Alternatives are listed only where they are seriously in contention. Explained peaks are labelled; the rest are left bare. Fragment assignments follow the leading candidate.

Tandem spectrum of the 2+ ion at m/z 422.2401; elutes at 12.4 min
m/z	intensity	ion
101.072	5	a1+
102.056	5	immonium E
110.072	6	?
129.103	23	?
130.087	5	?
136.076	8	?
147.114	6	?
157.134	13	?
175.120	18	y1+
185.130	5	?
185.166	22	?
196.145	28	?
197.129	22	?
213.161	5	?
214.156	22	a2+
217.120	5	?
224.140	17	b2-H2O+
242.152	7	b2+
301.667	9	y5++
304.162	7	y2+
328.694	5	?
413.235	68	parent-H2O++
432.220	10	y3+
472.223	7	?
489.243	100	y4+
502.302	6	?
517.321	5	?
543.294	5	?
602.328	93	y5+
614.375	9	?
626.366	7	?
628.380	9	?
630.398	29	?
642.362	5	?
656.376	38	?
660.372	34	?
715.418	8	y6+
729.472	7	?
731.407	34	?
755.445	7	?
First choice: QLLGQER
Est. probability: 99%
Could also be: none in contention
Molecular formula: C35H62N12O12; Theoretical neutral mass: 842.4610 Da; Cleavages seen: 6 of 6; Source protein: Protein-arginine kinase (mcsB, A0A1M6JZ25)

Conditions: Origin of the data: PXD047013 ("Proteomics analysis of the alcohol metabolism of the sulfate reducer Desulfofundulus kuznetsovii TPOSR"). Sampled organism(s): Desulfofundulus sp. TPOSR. Recorded for this sample: strain: TPOSR (DSM 110707); genome: GCF_011393055.1; material: cells; time: mid-exponential phase. Digestion protease: trypsin. Spectra from Orbitrap Exploris 480, fragmentation method HCD.